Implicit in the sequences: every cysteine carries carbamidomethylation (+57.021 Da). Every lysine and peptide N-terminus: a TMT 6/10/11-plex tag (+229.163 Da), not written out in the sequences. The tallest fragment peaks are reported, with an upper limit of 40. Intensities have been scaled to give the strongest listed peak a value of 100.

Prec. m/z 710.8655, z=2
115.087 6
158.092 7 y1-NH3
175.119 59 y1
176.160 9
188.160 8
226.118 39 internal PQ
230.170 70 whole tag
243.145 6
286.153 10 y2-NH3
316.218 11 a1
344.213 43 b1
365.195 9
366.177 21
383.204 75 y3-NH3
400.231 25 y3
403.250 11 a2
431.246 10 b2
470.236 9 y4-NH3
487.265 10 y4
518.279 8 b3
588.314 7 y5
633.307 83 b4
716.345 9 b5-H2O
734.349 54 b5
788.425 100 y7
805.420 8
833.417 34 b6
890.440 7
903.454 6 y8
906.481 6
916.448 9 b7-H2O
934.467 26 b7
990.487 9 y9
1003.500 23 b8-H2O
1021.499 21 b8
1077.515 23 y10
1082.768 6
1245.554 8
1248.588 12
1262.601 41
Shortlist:
1) NSSDTVTSPQR (firm, 99%)
Modifications: only the fixed ones
Formula: C54[13C]4H98N17[15N]O23
Precursor error: +0.5 ppm
Explained intensity: 84%
Bond coverage: 9 of 10
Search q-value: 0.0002
Protein match: Proto-oncogene tyrosine-protein kinase Src (SRC, P12931)
Specificity: one end was not made by the enzyme
Residues the ladder does not order: P9-Q10

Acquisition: Organism: Homo sapiens. Experimental condition: material: lysate mix of HEK293, K-562, HepG2 cells and placenta; method: kinobeads pull-down, TMT labelled. Digestion protease: trypsin.